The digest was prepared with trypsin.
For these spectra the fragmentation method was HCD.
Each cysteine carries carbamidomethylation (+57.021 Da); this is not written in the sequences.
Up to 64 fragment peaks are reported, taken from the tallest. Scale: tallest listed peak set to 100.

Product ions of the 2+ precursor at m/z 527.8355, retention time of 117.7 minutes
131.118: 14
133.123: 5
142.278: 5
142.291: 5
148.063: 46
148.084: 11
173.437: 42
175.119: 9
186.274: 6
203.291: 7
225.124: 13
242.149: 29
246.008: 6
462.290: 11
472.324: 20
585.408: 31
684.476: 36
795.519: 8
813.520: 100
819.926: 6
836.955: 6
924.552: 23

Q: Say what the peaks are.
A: 175.119 is y1; 225.124 is b2-NH3; 242.149 is b2; 462.290 is y8-H2O²⁺; 472.324 is y4; 585.408 is y5; 684.476 is y6; 813.520 is y7; 924.552 is y8-NH3

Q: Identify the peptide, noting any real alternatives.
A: LQEVLALLR, near certain, 99%

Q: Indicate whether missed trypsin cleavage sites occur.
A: No site was missed.

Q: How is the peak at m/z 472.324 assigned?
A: mz=472.324; ion=y4; description=the last 4 residues (ALLR), charge 1+

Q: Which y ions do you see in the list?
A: y1, y4, y5, y6 and y7.

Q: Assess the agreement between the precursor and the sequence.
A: The error is +1.7 ppm, given a calculated m/z of 527.8346.